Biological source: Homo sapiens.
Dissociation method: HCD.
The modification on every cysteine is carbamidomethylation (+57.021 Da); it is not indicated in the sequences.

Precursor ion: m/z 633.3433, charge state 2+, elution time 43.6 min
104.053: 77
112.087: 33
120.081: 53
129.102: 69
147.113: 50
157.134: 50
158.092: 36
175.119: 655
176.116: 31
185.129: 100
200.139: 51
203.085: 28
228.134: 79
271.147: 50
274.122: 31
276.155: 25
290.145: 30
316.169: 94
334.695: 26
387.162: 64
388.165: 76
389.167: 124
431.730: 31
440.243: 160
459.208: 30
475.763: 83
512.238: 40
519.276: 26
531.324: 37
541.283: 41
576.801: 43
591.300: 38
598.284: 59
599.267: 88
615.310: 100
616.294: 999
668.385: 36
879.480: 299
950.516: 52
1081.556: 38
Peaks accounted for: 175.119 (y1 +R), 531.324 (y5), 668.385 (y6 +H), 334.695 (y6^2+), 879.480 (y8 +PN), 440.243 (y8^2+), 950.516 (y9 +A), 475.763 (y9^2+), 1081.556 (y10 +M), 541.283 (y10^2+), 576.801 (y11^2+ +A), 185.129 (b2 +LA), 316.169 (b3 +M), 158.092 (y1-NH3), 431.730 (y8-NH3^2+), 157.134 (a2), 203.085 (int. AM), 274.122 (int. AMA), 104.053 (imm. M), 112.087 (imm. R-NH3)
Best candidate: LAMAPNHAVVSR
Confidence: 0.99
Modifications: none
Error: +0.8 ppm
Matched intensity: 48%
Organism: Homo sapiens
Neutral mass: 1264.672 Da
Order not shown by the fragments: P5-N6, A8-S11